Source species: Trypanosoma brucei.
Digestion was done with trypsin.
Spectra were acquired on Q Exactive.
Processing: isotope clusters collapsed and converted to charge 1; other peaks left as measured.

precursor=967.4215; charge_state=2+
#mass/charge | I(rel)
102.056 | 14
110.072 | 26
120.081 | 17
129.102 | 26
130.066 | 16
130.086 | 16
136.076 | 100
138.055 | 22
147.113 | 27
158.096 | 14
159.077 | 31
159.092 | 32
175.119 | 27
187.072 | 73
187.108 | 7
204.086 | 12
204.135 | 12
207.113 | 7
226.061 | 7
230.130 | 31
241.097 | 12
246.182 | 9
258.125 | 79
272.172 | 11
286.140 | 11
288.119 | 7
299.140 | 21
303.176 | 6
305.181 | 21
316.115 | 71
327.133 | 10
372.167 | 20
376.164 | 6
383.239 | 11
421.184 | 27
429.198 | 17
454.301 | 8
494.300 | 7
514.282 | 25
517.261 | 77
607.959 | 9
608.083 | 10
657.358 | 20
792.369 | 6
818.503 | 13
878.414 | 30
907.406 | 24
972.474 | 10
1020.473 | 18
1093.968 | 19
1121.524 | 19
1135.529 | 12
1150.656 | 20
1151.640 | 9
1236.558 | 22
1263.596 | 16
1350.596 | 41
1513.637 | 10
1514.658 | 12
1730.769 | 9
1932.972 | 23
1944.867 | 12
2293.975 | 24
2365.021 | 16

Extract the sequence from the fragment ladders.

Taking the precursor at m/z 967.4215 with its charge of 2+, we get a neutral mass of 1932.828 Da.

Reading from the C-terminal end, the y series starts at water plus a proton (19.018):
y1 147.113: +128.095 = K
y2 246.182: +99.069 = V
y3 383.239: +137.057 = H
y4 514.282: +131.043 = M
y6 792.369: +278.087 = a gap that could be D + Y, or M + M(+15.99)
y7 907.406: +115.037 = D
y8 1020.473: +113.067 = L/I
y9 1121.524: +101.051 = T
y10 1236.558: +115.034 = D
y11 1350.596: +114.038 = N
Beyond the last y ion, up to the whole peptide (MH+): 583.24 = an open gap

b-ion ladder, read starting at the N-terminus, from a single proton (1.007):
b2 258.125: +257.118 = a gap that could be A + W, or E + K, or E + Q
b3 421.184: +163.059 = Y

Given the precursor mass, the b ion at 421.184 and the y ion at 1350.596 break bonds that are 163.06 apart: Y

Reading, N- to C-terminus: <257.118>YYNDTLD<278.087>MHVK (unresolved stretches are given as masses). Read L as L or I.

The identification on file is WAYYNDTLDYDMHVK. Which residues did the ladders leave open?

257.118 Da is WA, whose residues add up to 257.116.
278.087 Da is YD, whose residues add up to 278.090.
The whole peptide comes to 1932.835 Da, against 1932.828 measured.

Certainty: very strong, 99%
Fragment annotation: 110.07 = H immonium | 129.10 = y1-18 | 130.09 = y1-17 | 136.08 = Y immonium | 147.11 = y1 | 159.09 = W immonium | 230.13 = a2 | 246.18 = y2 | 258.13 = b2 | 383.24 = y3 | 421.18 = b3 | 514.28 = y4 | 792.37 = y6 | 907.41 = y7 | 1020.47 = y8 | 1121.52 = y9 | 1236.56 = y10 | 1350.60 = y11 | 1513.64 = y12 | 1730.77 = y14-17